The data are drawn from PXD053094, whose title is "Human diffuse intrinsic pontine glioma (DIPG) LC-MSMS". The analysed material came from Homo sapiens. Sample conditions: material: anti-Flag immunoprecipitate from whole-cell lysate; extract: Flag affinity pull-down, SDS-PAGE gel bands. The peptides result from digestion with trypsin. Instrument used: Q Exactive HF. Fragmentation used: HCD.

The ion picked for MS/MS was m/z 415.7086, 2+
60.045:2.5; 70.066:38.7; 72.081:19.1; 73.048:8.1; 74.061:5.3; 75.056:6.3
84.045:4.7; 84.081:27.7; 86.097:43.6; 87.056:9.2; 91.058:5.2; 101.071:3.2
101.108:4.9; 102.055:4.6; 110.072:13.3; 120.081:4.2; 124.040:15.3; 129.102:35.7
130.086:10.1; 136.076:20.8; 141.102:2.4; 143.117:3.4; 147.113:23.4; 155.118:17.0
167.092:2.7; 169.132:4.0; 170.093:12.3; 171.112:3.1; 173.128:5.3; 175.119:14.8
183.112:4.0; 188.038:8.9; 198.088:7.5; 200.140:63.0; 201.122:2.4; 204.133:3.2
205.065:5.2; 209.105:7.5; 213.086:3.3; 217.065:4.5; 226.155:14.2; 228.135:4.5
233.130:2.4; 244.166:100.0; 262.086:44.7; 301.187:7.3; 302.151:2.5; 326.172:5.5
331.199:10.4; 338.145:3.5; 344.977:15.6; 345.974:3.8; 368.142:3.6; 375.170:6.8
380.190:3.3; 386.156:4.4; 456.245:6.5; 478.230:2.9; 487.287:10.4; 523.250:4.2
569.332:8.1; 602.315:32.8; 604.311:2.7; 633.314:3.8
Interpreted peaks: 147.113 y1 +K, 244.166 y2 +P, 456.245 y4 +PD, 569.332 y5 +L, 262.086 b2 +(+57.02)-GM(+15.99), 375.170 b3 +L, 129.102 y1-H2O, 130.086 y1-NH3, 226.155 y2-H2O, 198.088 b2-CH4SO, 523.250 b5-CH4SO, 87.056 a1, 326.172 internal LPD, 70.066 imm(P), 84.081 imm(K-NH3), 86.097 imm(L/I), 101.108 imm(K)
Putative peptide: (+57.02)-GM(+15.99)LPDPK - 90%
Modified residues: carbamidomethylation on the N-terminus and oxidation on M2
Elemental formula: C35H59N9O12S
Monoisotopic mass: 829.4004 Da
Mass error: +2.7 ppm
Neutral mass: 829.403 Da
Residues whose order the peaks leave open: G1-M2, P4-D5